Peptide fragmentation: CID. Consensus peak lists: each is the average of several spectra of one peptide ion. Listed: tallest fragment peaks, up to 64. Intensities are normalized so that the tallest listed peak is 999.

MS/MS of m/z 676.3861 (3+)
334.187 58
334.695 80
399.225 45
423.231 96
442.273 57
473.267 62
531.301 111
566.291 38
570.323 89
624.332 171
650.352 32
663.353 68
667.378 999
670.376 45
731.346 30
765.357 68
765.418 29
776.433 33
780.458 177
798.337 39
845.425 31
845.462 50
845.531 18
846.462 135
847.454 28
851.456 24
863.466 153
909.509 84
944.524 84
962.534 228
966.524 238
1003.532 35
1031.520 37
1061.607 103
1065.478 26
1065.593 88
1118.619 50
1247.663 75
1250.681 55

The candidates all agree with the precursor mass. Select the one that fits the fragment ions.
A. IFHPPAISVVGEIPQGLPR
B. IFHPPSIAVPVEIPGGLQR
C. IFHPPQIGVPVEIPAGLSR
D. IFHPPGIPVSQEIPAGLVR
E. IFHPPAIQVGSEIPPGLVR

Select A (IFHPPAISVVGEIPQGLPR). The b and y ions that match come to 16 for A, 4 for B, 0 for C, 0 for D and 2 for E.

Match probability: 99%
Explained peaks: y4 (442.273) | y5 (570.323) | y6 (667.378) | y7 (780.458) | y8 (909.509) | y9 (966.524) | y10 (1065.593) | b6 (663.353) | b7 (776.433) | b8 (863.466) | b9 (962.534) | b10 (1061.607) | b10 2+ (531.301) | b11 (1118.619) | b12 (1247.663) | b12 2+ (624.332) | y6-NH3 (650.352) | b8-H2O (845.462) | b8-H2O 2+ (423.231) | b9-H2O (944.524) | precursor-H2O 3+ (670.376) | int VGEI (399.225)